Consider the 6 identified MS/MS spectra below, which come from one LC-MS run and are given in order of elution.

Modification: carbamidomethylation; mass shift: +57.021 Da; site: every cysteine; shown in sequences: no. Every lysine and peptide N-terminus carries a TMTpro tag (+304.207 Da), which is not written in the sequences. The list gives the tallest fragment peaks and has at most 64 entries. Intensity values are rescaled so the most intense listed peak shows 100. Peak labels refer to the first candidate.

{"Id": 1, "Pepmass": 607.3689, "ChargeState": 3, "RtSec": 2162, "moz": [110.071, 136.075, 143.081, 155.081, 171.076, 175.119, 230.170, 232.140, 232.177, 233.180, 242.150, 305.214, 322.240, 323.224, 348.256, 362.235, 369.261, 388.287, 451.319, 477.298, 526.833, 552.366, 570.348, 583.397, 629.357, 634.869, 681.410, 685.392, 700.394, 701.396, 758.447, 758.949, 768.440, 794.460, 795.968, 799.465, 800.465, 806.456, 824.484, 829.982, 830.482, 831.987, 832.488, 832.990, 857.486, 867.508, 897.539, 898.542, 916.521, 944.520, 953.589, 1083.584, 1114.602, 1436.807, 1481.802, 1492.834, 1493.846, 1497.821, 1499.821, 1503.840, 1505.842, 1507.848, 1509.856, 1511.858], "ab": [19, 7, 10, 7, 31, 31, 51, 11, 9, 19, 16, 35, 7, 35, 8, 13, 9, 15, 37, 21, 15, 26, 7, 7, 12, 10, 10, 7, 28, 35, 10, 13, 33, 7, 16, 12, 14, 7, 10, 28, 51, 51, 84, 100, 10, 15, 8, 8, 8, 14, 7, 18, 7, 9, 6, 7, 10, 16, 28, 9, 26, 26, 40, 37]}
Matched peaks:
tag ion 305.214
b1++ 369.261
y1+ 451.319
b3++ 477.298
b4++ 526.833
y2+ 552.366
b5++ 570.348
b6++ 634.869
y3+ 681.410
b7++ 685.392
y4+ 768.440
y5+ 867.508
b3+ 953.589
y7+ 1083.584
Sequence: KSEVSETK
Confidence: secure
Mass error: -1.3 ppm

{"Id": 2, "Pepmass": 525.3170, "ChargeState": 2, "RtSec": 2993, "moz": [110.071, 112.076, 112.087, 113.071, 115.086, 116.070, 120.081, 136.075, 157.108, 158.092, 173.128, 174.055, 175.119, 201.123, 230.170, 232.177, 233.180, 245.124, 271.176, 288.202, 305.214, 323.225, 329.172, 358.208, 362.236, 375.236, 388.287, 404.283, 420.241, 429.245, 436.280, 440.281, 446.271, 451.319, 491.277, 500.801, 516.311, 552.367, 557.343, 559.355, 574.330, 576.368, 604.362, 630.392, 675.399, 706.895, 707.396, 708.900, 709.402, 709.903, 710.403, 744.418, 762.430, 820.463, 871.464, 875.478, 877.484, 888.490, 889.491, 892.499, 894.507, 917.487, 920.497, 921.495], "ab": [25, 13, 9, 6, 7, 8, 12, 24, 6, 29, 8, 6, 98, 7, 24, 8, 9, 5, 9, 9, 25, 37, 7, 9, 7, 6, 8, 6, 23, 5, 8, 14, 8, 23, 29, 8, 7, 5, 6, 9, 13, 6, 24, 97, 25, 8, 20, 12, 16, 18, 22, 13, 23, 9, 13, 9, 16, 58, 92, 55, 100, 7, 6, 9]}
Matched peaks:
immonium R-NH3 112.087
y1-H2O+ 157.108
y1-NH3+ 158.092
y1+ 175.119
y2-NH3+ 271.176
y2+ 288.202
tag ion 305.214
y3-NH3+ 358.208
y3+ 375.236
b1+ 420.241
y4-NH3+ 429.245
y4+ 446.271
b2+ 491.277
parent-H2O++ 516.311
y5+ 559.355
a3+ 576.368
b3+ 604.362
y6+ 630.392
b4+ 675.399
b5-H2O+ 744.418
b5+ 762.430
Sequence: DAIASLR
Confidence: secure
Mass error: -0.7 ppm

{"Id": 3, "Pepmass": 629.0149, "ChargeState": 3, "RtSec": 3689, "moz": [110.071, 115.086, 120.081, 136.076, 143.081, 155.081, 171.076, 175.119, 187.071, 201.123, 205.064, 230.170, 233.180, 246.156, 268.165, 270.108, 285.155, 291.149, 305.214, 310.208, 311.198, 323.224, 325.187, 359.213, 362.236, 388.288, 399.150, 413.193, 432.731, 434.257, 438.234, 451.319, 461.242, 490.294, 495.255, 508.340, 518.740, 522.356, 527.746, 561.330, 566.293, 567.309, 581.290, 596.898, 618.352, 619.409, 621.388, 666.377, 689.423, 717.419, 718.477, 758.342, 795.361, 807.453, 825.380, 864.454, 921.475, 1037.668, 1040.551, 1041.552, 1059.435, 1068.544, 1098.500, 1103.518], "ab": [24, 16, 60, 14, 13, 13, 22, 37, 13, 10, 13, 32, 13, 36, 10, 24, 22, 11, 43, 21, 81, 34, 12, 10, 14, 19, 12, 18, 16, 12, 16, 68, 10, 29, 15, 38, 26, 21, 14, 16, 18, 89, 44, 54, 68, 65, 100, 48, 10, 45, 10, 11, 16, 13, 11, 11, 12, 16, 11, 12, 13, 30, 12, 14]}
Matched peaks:
tag ion 305.214
y3++ 310.208
b1+ 434.257
y1+ 451.319
y2+ 522.356
b2+ 581.290
y3+ 619.409
y4+ 718.477
b4+ 825.380
Sequence: EM(+15.99)PM(+15.99)QTLVPAK
Confidence: secure
Mass error: -6.2 ppm

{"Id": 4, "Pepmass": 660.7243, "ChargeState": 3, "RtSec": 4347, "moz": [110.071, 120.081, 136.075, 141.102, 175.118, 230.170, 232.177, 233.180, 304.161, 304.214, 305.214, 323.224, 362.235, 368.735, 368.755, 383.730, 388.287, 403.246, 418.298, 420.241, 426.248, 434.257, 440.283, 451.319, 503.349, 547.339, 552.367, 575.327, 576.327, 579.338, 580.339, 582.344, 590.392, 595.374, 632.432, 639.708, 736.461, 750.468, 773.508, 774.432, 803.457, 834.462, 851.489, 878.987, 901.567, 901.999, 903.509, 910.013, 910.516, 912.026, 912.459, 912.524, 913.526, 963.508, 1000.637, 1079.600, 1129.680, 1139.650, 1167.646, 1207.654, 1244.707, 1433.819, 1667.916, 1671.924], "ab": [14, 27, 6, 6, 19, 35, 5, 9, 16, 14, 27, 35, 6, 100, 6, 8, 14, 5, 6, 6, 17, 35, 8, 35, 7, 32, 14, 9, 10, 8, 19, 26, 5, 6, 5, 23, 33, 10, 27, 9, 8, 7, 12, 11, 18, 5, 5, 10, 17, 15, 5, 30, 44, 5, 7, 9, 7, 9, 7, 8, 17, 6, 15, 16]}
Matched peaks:
y2++ 304.214
tag ion 305.214
y3++ 368.735
y4++ 426.248
b1+ 434.257
y1+ 451.319
b2+ 547.339
y2-NH3+ 590.392
a3+ 632.432
y3+ 736.461
b4+ 773.508
y4-NH3+ 834.462
y4+ 851.489
b5+ 901.567
y5-NH3+ 963.508
b6+ 1000.637
y6+ 1079.600
b7+ 1129.680
y7+ 1207.654
b8+ 1244.707
y9+ 1433.819
Sequence: EILLQVEDERK
Confidence: secure
Mass error: -1.9 ppm

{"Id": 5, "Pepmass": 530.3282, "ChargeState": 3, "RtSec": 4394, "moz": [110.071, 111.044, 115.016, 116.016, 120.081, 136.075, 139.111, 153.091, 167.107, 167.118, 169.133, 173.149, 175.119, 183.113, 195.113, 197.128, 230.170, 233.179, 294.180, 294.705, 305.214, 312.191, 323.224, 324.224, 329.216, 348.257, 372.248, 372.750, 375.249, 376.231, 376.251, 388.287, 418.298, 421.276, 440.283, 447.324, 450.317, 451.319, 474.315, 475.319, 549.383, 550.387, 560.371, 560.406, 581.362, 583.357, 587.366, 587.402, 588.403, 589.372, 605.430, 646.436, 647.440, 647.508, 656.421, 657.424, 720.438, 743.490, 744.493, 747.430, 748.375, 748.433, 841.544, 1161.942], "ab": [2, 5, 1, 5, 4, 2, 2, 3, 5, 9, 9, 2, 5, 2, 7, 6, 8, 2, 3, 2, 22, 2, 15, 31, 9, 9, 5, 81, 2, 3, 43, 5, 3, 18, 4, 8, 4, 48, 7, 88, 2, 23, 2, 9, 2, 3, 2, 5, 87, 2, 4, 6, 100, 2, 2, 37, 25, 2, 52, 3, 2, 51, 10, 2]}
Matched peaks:
int(PP-CO) 167.118
int(PV-CO) 169.133
int(PP) 195.113
int(PV) 197.128
int(PPV) 294.180
tag ion 305.214
y3++ 324.224
a1+ 348.257
y4++ 372.750
b1+ 376.251
y5++ 421.276
a2+ 447.324
y1+ 451.319
b2+ 475.319
y2+ 550.387
a3+ 560.406
b3+ 588.403
y3+ 647.440
a4+ 720.438
y4+ 744.493
b4+ 748.433
y5+ 841.544
Sequence: AVLCPPPVK
Confidence: secure
Mass error: -2.5 ppm

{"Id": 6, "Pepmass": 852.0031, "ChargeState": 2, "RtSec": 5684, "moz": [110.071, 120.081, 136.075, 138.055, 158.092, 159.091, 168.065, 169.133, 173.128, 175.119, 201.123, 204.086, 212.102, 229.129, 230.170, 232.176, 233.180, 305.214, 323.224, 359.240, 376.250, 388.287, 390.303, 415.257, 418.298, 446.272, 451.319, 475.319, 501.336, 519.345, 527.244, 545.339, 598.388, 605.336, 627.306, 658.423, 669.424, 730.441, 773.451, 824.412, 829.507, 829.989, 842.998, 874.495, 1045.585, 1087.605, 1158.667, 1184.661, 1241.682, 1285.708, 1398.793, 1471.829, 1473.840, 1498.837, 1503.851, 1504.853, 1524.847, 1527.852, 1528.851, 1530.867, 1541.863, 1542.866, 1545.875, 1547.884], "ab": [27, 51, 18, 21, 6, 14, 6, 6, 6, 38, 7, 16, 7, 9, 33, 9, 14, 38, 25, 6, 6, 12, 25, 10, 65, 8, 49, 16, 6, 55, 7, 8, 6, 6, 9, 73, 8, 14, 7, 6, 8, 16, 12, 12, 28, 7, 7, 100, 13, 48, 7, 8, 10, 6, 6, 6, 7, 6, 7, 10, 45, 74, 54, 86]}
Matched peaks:
y1-NH3+ 158.092
int(VT-CO) 173.128
y1+ 175.119
int(VT) 201.123
int(PN) 212.102
y2-NH3+ 229.129
tag ion 305.214
y3+ 359.240
a1+ 390.303
b1+ 418.298
y4+ 446.272
b2-H2O+ 501.336
b2+ 519.345
int(PNVTD) 527.244
y5+ 545.339
b3-H2O+ 598.388
y6+ 658.423
b4+ 730.441
y7+ 773.451
b5+ 829.507
parent-H2O++ 842.998
y8+ 874.495
b7+ 1045.585
y10+ 1087.605
b8+ 1158.667
y11+ 1184.661
y12+ 1285.708
Sequence: LTPNVTDIVSIAR
Confidence: secure
Mass error: -2.0 ppm

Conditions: The sample was prepared from Homo sapiens. Cleaved with trypsin. Fragmentation: HCD; instrument: Orbitrap Exploris 480.